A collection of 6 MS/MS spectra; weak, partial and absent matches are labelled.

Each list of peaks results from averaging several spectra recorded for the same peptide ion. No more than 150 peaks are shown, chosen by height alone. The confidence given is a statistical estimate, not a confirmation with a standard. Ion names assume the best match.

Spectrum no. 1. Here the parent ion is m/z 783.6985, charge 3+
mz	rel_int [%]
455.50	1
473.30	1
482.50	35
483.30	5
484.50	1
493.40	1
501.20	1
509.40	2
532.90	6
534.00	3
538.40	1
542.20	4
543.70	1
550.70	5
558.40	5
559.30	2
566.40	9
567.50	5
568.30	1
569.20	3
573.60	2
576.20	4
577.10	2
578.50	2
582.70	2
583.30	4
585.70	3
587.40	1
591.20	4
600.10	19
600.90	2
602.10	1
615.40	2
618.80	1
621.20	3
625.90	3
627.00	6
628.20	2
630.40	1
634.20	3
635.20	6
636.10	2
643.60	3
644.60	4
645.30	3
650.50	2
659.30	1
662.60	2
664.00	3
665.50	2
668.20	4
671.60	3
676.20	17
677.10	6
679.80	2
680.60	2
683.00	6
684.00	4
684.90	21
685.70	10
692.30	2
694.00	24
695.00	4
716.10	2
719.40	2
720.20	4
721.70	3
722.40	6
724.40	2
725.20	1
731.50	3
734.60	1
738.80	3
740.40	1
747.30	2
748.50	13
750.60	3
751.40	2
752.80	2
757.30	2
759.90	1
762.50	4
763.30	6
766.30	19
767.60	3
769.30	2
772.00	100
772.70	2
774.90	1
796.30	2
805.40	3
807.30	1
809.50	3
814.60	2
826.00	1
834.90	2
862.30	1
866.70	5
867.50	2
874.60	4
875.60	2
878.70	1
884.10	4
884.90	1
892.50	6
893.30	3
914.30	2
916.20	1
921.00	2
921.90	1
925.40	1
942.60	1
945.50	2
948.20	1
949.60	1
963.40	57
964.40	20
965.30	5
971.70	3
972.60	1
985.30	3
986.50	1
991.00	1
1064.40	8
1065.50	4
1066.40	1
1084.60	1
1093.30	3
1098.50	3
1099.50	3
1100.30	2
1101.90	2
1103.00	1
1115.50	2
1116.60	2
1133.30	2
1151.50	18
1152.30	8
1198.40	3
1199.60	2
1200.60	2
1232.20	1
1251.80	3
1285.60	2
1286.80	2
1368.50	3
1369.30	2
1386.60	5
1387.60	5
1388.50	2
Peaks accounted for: 482.50 (y11^2+), 566.40 (y6), 600.10 (b11^2+), 684.90 (b13-H2O^2+), 694.00 (b13^2+), 722.40 (y8), 766.30 (y17-H2O^2+), 809.50 (y9), 914.30 (b8), 963.40 (y11), 964.40 (y11 13C), 985.30 (b9), 1064.40 (y12), 1065.50 (y12 13C), 1099.50 (b10), 1100.30 (b10 13C), 1151.50 (y13), 1152.30 (y13 13C), 1198.40 (b11), 1199.60 (b11 13C), 1386.60 (b13), 1387.60 (b13 13C)
Top hit: IHDTSM[+15.9949]VNANVSTPGSGVGTGGM[+15.9949]K
Certainty: secure

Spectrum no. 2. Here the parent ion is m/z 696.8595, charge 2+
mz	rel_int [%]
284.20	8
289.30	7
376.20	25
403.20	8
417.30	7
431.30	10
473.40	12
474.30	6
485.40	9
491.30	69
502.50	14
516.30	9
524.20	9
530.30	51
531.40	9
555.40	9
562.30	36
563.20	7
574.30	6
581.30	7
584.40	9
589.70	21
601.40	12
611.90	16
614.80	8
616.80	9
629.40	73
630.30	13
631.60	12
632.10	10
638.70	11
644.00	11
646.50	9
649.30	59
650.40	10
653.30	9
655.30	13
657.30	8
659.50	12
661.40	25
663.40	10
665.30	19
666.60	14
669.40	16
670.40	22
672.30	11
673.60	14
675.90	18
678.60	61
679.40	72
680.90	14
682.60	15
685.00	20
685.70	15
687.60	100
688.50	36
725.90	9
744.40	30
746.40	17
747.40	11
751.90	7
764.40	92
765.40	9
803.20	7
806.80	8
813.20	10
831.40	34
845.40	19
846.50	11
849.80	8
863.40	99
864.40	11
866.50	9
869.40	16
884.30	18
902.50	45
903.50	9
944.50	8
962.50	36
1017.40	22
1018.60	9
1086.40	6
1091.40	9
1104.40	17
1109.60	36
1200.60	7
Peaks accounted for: 284.20 (b3), 289.30 (y2), 376.20 (y3), 403.20 (a4), 431.30 (b4), 491.30 (y4), 530.30 (b5), 531.40 (b5 13C), 555.40 (y10^2+), 562.30 (y5), 563.20 (y5 13C), 611.90 (y11^2+), 629.40 (b6), 630.30 (b6 13C), 649.30 (y6), 650.40 (y6 13C), 687.60 (parent-H2O^2+), 744.40 (b7), 764.40 (y7), 765.40 (y7 13C), 831.40 (b8), 845.40 (y8-H2O), 846.50 (y8-H2O 13C), 863.40 (y8), 864.40 (y8 13C), 902.50 (b9), 903.50 (b9 13C), 944.50 (y9-H2O), 962.50 (y9), 1109.60 (y10), 1200.60 (b12-H2O)
Top hit: GLIFVVDSADSNR
Certainty: secure

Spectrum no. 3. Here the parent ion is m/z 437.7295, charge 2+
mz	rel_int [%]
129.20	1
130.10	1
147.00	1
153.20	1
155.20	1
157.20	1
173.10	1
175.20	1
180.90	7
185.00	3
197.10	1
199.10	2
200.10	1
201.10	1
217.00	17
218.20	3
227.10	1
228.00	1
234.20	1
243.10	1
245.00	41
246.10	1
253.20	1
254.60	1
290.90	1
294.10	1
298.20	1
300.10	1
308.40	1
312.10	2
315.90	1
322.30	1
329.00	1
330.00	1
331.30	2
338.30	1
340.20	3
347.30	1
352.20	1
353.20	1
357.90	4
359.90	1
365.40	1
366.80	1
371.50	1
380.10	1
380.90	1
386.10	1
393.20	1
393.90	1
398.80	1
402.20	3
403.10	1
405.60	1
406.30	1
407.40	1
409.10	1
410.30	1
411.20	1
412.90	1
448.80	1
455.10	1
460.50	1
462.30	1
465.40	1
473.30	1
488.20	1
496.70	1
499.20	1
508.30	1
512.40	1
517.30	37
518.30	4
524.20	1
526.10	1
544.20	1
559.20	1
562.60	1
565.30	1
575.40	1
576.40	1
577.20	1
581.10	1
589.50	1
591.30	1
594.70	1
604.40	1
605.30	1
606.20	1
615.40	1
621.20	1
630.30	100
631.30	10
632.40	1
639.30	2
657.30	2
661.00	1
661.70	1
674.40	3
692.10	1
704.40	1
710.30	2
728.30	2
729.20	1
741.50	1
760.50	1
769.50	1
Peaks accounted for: 217.00 (a2), 245.00 (b2), 340.20 (b3-H2O), 402.20 (y4), 403.10 (y4 13C), 517.30 (y5), 518.30 (y5 13C), 630.30 (y6), 631.30 (y6 13C), 728.30 (b7), 729.20 (b7 13C)
Top hit: DEIDALAK
Certainty: secure

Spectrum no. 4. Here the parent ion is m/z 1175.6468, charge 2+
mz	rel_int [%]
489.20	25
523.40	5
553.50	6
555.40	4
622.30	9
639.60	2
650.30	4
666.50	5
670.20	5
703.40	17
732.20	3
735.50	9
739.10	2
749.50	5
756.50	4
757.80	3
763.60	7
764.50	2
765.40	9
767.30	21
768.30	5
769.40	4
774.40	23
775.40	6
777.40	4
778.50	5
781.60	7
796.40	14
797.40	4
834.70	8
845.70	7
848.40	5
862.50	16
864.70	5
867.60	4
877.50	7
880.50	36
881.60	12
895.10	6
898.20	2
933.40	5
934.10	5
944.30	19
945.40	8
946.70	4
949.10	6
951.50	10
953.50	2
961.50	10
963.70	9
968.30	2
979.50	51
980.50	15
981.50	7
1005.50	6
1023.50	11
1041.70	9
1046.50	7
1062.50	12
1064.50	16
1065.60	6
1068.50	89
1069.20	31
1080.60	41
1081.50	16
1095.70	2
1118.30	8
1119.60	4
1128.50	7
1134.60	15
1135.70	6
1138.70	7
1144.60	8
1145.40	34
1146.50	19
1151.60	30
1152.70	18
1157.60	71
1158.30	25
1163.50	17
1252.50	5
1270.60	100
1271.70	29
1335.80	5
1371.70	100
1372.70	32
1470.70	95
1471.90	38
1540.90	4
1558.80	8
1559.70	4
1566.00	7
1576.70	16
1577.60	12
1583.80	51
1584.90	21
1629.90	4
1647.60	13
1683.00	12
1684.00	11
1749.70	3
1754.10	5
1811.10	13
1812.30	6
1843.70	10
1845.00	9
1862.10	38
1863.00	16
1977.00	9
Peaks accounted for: 489.20 (y4), 650.30 (b7-H2O), 703.40 (y6), 749.50 (b8-H2O), 756.50 (y7-H2O), 767.30 (b8), 768.30 (b8 13C), 774.40 (y7), 775.40 (y7 13C), 862.50 (b9-H2O), 877.50 (y17^2+), 880.50 (b9), 881.60 (b9 13C), 944.30 (y9), 945.40 (y9 13C), 951.50 (a10), 961.50 (b10-H2O), 963.70 (y19^2+), 979.50 (b10), 980.50 (b10 13C), 1062.50 (b11-H2O), 1068.50 (y21^2+), 1080.60 (b11), 1081.50 (b11 13C), 1118.30 (y22^2+), 1163.50 (b12-H2O), 1252.50 (y12-H2O), 1270.60 (y12), 1271.70 (y12 13C), 1371.70 (y13), 1372.70 (y13 13C), 1470.70 (y14), 1558.80 (b16-H2O), 1576.70 (b16), 1577.60 (b16 13C), 1583.80 (y15), 1584.90 (y15 13C), 1629.90 (b17-H2O), 1683.00 (y16), 1684.00 (y16 13C), 1754.10 (y17), 1811.10 (y18), 1845.00 (b19-NH3), 1862.10 (b19), 1863.00 (b19 13C), 1977.00 (b20)
Top hit: DVPIDGAVIVTTPQGIATLDVQK
Certainty: secure

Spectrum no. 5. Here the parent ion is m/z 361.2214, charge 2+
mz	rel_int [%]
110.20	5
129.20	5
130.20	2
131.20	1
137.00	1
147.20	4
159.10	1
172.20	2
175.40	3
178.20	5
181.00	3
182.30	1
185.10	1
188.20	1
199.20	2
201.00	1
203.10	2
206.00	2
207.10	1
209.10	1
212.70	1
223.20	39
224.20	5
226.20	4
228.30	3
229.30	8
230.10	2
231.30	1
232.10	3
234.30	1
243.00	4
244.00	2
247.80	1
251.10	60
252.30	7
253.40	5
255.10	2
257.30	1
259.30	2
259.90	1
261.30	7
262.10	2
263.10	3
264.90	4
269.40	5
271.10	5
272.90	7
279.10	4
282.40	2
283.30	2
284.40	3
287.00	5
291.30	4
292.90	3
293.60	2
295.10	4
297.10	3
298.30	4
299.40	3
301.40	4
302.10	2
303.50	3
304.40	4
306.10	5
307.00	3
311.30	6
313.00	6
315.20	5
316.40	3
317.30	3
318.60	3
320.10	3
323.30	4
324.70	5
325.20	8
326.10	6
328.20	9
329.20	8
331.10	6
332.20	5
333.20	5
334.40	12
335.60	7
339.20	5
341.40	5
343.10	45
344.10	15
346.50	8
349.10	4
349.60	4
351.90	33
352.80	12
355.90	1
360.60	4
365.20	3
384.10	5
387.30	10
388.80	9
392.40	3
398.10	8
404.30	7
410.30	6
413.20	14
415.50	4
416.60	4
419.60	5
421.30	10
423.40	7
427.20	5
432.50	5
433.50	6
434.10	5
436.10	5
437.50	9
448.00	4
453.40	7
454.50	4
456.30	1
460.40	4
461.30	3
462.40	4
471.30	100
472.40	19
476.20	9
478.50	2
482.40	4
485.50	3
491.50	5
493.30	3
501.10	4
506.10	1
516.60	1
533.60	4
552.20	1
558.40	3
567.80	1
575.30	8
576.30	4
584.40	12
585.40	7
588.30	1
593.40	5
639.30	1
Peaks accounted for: 147.20 (y1), 223.20 (a2), 251.10 (b2), 317.30 (y3), 351.90 (parent-H2O^2+), 387.30 (b4-H2O), 471.30 (y5), 472.40 (y5 13C), 575.30 (b6), 576.30 (b6 13C), 584.40 (y6)
Top hit: HLGPIGK
Certainty: favoured

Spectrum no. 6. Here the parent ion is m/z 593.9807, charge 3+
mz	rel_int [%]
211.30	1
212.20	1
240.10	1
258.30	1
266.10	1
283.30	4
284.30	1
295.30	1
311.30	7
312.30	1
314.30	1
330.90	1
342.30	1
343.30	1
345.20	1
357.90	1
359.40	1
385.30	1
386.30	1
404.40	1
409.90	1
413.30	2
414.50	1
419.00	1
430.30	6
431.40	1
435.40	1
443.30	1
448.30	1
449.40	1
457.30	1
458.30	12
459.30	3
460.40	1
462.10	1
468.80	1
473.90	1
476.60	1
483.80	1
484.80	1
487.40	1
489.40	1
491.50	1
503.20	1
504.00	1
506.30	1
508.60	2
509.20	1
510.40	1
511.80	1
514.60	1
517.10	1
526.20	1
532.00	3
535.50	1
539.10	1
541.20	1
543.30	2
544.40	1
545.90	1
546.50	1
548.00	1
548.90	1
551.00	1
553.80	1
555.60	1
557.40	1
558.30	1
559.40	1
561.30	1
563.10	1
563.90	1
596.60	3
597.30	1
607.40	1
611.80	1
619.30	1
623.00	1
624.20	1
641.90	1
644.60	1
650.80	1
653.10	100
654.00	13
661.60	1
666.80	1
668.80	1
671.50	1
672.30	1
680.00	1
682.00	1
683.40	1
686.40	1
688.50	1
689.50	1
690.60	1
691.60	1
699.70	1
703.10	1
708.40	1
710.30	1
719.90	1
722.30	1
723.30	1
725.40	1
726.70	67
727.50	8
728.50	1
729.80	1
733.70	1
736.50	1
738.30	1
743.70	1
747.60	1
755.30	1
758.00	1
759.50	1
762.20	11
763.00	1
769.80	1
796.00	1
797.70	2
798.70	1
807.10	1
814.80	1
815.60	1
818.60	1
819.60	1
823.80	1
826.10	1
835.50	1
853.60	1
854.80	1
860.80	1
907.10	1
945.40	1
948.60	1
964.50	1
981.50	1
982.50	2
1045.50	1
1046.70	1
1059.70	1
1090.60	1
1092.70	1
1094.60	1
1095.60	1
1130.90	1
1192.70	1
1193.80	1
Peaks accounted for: 311.30 (b4-H2O), 458.30 (b5-H2O), 459.30 (b5-H2O 13C), 508.60 (y13^3+), 532.00 (y14^3+), 596.60 (y10^2+), 653.10 (y11^2+), 726.70 (y12^2+), 762.20 (y13^2+)
Top hit: EGAAFIPIYEAERSVK
Certainty: probable

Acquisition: Species sampled: Schizosaccharomyces pombe. The spectra were recorded with CID fragmentation. Expect fragment mass errors of up to 0.5 m/z.